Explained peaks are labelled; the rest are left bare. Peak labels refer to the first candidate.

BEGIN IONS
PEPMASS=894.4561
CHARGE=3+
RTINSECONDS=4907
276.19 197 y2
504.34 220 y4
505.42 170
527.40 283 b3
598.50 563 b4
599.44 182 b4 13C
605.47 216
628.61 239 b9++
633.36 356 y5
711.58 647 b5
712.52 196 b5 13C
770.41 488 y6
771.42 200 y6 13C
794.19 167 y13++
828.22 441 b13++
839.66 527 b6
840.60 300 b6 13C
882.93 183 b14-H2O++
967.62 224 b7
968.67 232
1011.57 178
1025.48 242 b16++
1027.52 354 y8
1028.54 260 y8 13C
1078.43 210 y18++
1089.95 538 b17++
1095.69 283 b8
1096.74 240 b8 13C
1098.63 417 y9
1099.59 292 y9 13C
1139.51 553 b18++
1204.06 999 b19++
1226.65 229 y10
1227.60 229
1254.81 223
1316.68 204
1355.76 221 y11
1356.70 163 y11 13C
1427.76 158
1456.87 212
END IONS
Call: (tmt)-ALLALQQQC(cam)AEQAQEHEVETR, almost certain
Modified residues: a TMT 6/10/11-plex tag on the N-terminus and carbamidomethylation on C9
Calculated monoisotopic mass: 2680.3442 Da
Error: +0.9 ppm
From protein: Centrosome-associated protein CEP250 (CEP250, Q9BV73)
Position in protein: 1902-1922
Organism: Homo sapiens
Precursor neutral mass: 2680.346 Da

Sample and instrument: The sample derives from Homo sapiens. Conditions of this sample: run type: fraction series; strain: Jurkat; material: cells; health: T-cell acute lymphoblastic leukemia cell line; time: 4 hours; tmt channels: vehicle (DMSO) x3, ALV1 1 µM, ALV2 1 µM; fraction: 10. The digestion used trypsin. Fragmentation by CID; spectra measured on Orbitrap Fusion Lumos. MS2 resolution: low (0.5 m/z tolerance).